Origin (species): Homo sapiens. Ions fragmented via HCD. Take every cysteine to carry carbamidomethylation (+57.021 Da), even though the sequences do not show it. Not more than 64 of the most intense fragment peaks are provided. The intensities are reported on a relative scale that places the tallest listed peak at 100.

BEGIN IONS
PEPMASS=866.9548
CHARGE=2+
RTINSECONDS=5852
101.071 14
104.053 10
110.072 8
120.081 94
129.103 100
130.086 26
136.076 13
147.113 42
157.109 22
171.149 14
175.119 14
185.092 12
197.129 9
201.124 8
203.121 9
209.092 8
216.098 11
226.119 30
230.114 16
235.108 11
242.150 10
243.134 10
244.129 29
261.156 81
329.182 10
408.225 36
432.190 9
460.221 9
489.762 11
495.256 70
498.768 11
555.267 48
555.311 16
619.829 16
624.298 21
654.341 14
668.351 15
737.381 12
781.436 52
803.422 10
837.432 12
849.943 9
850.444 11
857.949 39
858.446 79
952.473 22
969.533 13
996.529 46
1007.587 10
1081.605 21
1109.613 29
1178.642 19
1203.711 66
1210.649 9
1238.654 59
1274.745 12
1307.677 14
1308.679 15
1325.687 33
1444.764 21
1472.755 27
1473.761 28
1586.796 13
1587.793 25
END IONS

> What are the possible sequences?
{"RPWDLISQLESFNK": "90%", "FLFSQ[Deamidated]LQYLPFSNK": "5%"}
Different peptides fit this precursor.

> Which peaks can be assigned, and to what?
147.113  y(1)
261.156  y(2)
408.225  y(3)
495.256  y(4)
624.298  y(5)
737.381  y(6)
952.473  y(8)
1178.642  y(10)
555.267  b(4)
668.351  b(5)
781.436  b(6)
996.529  b(8)
498.768  b(8)^2+
1109.613  b(9)
555.311  b(9)^2+
1238.654  b(10)
619.829  b(10)^2+
1325.687  b(11)
1472.755  b(12)
1586.796  b(13)
129.103  y(1)-H2O
130.086  y(1)-NH3
244.129  y(2)-NH3
489.762  b(8)-H2O^2+
1307.677  b(11)-H2O
654.341  b(11)-H2O^2+
1444.764  a(12)
857.949  prec-H2O^2+
858.446  prec-NH3^2+
201.124  internal-IS
216.098  internal-SQ
235.108  internal-SF
242.150  internal-QL
243.134  internal-LE
329.182  internal-ISQ
101.071  immonium Q
120.081  immonium F
1308.679  b(11)-H2O iso1
1473.761  b(12) iso1

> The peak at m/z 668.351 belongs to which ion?
Peak at m/z 668.351, assigned b(5): the first 5 residues (RPWDL), charge 1+.

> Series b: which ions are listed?
b4, b5, b6, b8, b9, b10, b11, b12 and b13.

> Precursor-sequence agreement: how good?
Theoretical m/z = 866.9545, thus error = +0.4 ppm.

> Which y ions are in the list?
y1, y2, y3, y4, y5, y6, y8 and y10.